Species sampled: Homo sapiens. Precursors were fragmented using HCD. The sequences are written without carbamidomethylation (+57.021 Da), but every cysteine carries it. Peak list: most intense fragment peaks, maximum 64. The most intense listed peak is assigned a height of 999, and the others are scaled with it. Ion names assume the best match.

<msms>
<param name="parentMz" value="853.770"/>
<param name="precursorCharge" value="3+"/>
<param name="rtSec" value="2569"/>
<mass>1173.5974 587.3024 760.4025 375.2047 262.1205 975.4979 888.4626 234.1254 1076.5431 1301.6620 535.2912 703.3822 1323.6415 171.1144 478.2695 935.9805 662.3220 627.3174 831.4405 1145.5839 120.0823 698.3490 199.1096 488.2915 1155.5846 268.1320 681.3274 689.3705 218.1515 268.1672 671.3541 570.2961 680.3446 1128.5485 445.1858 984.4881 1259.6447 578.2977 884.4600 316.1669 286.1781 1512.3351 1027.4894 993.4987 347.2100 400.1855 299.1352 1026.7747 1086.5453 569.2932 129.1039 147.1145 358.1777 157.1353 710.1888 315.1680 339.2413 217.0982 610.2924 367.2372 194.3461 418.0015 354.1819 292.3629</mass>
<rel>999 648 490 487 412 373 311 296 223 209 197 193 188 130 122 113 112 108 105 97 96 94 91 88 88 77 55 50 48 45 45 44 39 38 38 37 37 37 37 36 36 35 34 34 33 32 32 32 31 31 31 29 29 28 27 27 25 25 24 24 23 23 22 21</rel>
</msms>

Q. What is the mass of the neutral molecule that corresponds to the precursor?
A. 2558.288 Da, the result of (m/z minus 1.00728) times 3.

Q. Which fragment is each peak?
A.
- 147.11: y1
- 218.15: y2
- 478.27: y4
- 535.29: y5
- 703.38: y7
- 760.40: y8
- 831.44: y9
- 888.46: y10
- 975.50: y11
- 1076.54: y12
- 1173.60: y13
- 587.30: y13²⁺
- 1301.66: y15
- 935.98: y21²⁺
- 262.12: b2
- 375.20: b3
- 488.29: b4
- 689.37: b6
- 129.10: y1-H2O
- 1155.58: y13-H2O
- 578.30: y13-H2O²⁺
- 984.49: y22-NH3²⁺
- 358.18: b3-NH3
- 671.35: b6-H2O
- 1128.55: b11-NH3
- 234.13: a2
- 347.21: a3
- 171.11: internal GI
- 199.11: internal PT
- 299.14: internal SNP
- 315.17: internal LSN
- 400.19: internal PSNT
- 570.30: internal PSNTGI
- 120.08: immonium F

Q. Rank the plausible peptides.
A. NFILSNPSNTGIGAPTSGAGPAGPYAK (0.99)